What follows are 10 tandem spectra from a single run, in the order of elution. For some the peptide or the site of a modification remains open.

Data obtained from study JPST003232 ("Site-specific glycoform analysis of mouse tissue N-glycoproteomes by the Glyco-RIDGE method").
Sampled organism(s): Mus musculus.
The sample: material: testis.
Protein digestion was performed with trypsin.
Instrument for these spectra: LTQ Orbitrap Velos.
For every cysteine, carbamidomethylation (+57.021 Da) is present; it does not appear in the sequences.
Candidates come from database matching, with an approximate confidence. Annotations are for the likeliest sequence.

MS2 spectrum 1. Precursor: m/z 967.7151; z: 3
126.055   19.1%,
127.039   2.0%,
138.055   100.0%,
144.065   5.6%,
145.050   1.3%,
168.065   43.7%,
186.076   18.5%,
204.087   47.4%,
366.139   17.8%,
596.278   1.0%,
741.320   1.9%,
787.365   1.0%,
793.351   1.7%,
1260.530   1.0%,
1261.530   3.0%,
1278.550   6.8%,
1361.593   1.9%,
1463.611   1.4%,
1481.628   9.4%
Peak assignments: no ion series assigned
Best match: none found
Measured neutral mass: 2900.123 Da

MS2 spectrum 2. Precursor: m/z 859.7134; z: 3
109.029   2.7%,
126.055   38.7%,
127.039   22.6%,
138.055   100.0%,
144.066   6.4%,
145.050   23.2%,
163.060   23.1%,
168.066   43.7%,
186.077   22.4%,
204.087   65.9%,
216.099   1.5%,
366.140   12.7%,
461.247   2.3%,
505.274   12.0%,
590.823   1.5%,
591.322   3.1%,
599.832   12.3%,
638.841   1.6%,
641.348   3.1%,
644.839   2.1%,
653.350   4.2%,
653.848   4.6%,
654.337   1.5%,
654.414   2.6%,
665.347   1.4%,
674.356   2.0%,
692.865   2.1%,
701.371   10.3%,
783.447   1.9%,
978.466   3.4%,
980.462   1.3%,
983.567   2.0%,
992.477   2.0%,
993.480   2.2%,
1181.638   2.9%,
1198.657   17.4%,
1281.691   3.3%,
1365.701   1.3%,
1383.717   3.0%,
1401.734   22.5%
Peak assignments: oxonium HexNAc fragment 138.055; oxonium HexNAc 204.087; oxonium HexNAc-2H2O 168.066; Y1 1401.734; oxonium HexNAc-H2O 186.077; Y0 1198.657; oxonium HexHexNAc 366.140; Y0++ 599.832; Y1++ 701.371; oxonium HexNAc fragment 144.066; y5 654.414; y8 983.567; y6 783.447; b2 216.099
Best match: N[Glycan:HexNAc2Hex6]TSLEHTRLK, probable, 90%
Measured neutral mass: 2576.118 Da

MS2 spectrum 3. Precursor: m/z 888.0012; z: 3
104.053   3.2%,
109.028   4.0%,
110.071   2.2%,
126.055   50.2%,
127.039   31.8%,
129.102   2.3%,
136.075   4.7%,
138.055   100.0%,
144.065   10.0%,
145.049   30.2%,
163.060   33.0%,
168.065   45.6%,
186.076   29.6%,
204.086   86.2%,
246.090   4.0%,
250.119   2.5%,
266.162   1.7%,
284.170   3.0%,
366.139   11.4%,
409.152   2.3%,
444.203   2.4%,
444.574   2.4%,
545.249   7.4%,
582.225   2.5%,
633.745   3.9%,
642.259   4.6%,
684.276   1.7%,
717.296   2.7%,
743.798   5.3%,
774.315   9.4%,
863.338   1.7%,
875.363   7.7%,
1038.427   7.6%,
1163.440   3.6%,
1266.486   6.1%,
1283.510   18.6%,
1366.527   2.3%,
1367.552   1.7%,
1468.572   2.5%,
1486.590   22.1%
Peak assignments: oxonium HexNAc fragment 138.055; oxonium HexNAc 204.086; oxonium HexNAc-2H2O 168.065; oxonium HexNAc-H2O 186.076; Y1 1486.590; Y0 1283.510; oxonium HexHexNAc 366.139; oxonium HexNAc fragment 144.065; y7 774.315; y8 875.363; y9 1038.427; y4 545.249; Y1++ 743.798; imm. Y 136.075; y5-H2O 642.259; b2 246.090; imm. M 104.053; y2 284.170; y6 717.296; y3 444.203; y1-H2O 129.102; b3 409.152; imm. H 110.071; y2-H2O 266.162
Best match: MN[Glycan:HexNAc2Hex6]YTGGDTCHK, probable, 90%
Measured neutral mass: 2660.982 Da

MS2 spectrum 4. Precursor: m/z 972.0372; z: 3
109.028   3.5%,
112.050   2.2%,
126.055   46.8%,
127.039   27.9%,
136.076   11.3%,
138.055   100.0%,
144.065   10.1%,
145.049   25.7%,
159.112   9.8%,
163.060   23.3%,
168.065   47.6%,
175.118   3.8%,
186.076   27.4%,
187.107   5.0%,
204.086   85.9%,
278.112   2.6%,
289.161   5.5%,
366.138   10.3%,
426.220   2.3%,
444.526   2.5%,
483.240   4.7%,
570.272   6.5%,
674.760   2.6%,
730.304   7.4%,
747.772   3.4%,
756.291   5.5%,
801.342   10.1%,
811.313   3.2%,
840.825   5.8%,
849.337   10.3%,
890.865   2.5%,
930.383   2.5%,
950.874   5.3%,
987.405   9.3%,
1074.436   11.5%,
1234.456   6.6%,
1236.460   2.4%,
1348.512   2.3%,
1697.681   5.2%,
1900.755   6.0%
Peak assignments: oxonium HexNAc fragment 138.055; oxonium HexNAc 204.086; oxonium HexNAc-2H2O 168.065; oxonium HexNAc-H2O 186.076; y10 1074.436; imm. Y 136.076; oxonium HexHexNAc 366.138; Y0++ 849.337; y7 801.342; oxonium HexNAc fragment 144.065; a2 159.112; y9 987.405; y6 730.304; y11 1234.456; y5 570.272; Y1 1900.755; y13++ 756.291; y2 289.161; Y1++ 950.874; Y0 1697.681; b2 187.107; y4 483.240; y1 175.118; y13-NH3++ 747.772; YN internal 278.112; y12++ 674.760; y8 930.383; y3 426.220; y12 1348.512
Best match: SVYN[Glycan:HexNAc2Hex5]CSGEACSGHNR, probable, 90%
Measured neutral mass: 2913.090 Da

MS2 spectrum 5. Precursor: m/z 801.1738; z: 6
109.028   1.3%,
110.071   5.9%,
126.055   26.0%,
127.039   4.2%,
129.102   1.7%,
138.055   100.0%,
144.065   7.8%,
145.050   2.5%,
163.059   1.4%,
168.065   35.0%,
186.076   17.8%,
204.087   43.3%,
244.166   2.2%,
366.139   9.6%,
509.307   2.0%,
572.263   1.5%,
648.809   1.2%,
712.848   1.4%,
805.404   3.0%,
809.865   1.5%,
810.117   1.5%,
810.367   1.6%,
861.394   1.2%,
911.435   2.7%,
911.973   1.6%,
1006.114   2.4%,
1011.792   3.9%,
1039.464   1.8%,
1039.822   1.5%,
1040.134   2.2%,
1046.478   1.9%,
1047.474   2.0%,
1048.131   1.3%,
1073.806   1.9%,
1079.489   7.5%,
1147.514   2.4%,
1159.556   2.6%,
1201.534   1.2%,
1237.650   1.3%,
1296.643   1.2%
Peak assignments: oxonium HexNAc fragment 138.055; oxonium HexNAc 204.087; oxonium HexNAc-2H2O 168.065; oxonium HexNAc-H2O 186.076; oxonium HexHexNAc 366.139; oxonium HexNAc fragment 144.065; Y1+++ 1079.489; imm. H 110.071; Y0+++ 1011.792; b13++ 805.404; b15++ 911.435; b9 1159.556; b8 13C 1047.474; b8 1046.478; y1-H2O 129.102; Y1++++ 13C2 810.367; Y1++++ 809.865; Y1++++ 13C 810.117; y4 572.263; b11++ 712.848; b10++ 648.809; b10 1296.643
Best match: RDCVECLLLHQGKPDNQTCHHQCK with an N-glycan of about 1769 Da, composition not settled, probable, 90%
Measured neutral mass: 4800.999 Da

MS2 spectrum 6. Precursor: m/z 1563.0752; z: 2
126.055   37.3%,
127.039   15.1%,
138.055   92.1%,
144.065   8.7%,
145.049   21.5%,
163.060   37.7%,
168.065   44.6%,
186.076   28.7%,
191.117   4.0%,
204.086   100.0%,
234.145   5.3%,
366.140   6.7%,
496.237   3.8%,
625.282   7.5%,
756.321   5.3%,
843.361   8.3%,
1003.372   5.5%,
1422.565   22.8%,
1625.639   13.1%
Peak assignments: oxonium HexNAc 204.086; oxonium HexNAc fragment 138.055; oxonium HexNAc-2H2O 168.065; oxonium HexNAc-H2O 186.076; Y0 1422.565; Y1 1625.639; oxonium HexNAc fragment 144.065; y7 843.361; y5 625.282; oxonium HexHexNAc 366.140; y8 1003.372; y6 756.321; y2 234.145; a2 191.117; y4 496.237
Best match: AFSN[Glycan:HexNAc2Hex8]CSMEDFSK, probable, 90%
Measured neutral mass: 3124.136 Da

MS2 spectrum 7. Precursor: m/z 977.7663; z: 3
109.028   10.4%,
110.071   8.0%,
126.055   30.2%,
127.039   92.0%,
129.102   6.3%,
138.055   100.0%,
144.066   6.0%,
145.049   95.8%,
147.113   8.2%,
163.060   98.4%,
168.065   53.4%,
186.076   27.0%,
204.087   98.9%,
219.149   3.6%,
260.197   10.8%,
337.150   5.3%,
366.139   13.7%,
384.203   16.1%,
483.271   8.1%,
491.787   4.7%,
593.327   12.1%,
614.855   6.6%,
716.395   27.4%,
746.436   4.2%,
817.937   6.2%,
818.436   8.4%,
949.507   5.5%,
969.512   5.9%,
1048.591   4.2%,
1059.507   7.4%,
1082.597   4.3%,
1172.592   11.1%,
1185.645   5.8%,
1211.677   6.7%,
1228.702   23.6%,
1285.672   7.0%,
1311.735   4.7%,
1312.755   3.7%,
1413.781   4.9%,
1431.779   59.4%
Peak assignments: oxonium HexNAc fragment 138.055; oxonium HexNAc 204.087; Y1 1431.779; oxonium HexNAc-2H2O 168.065; Y1++ 716.395; oxonium HexNAc-H2O 186.076; Y0 1228.702; b3 384.203; oxonium HexHexNAc 366.139; y2 260.197; Y2++ 13C 818.436; y1 147.113; b4 483.271; imm. H 110.071; Y0++ 614.855; y1-H2O 129.102; Y2++ 817.937; oxonium HexNAc fragment 144.066; b9 969.512; y9++ 491.787; b10 1082.597; y7 746.436; a2 219.149
Best match: FVHVN[Glycan:HexNAc2Hex8]TSAILK, probable, 90%
Measured neutral mass: 2930.277 Da

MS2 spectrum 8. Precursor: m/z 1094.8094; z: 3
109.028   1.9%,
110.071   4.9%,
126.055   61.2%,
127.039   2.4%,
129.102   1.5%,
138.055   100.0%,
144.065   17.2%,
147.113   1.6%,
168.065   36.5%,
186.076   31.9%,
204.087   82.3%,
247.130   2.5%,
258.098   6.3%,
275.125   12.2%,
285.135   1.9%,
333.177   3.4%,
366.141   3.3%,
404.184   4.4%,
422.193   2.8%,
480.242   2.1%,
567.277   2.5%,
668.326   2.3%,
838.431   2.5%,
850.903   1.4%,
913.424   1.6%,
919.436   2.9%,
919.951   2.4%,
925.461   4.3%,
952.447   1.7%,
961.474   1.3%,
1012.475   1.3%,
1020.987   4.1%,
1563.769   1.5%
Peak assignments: no ion series assigned
Best match: no confident match
Measured neutral mass: 3281.406 Da

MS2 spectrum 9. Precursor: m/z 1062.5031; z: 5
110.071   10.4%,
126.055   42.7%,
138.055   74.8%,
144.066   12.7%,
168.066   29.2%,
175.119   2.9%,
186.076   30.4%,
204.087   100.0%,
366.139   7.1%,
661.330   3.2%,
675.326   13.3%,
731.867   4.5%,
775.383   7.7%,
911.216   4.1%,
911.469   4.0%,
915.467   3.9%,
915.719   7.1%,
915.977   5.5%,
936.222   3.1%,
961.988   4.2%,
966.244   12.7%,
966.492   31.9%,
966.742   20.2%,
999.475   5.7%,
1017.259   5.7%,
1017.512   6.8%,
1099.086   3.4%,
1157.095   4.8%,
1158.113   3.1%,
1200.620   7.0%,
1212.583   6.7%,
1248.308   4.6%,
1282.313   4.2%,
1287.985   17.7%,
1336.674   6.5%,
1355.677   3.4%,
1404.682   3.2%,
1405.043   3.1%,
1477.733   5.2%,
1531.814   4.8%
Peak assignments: no ion series assigned
Best match: no peptide assigned
Measured neutral mass: 5307.479 Da

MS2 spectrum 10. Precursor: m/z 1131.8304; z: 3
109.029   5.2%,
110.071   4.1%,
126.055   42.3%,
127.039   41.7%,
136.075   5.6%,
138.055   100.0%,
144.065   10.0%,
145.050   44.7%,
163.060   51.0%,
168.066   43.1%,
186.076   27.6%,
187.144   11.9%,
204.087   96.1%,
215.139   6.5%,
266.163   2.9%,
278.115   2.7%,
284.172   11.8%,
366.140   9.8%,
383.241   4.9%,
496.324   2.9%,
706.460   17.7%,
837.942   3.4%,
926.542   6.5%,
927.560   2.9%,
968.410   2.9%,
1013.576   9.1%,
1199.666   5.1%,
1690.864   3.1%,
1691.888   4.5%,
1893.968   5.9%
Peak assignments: no ion series assigned
Best match: none found
Measured neutral mass: 3392.469 Da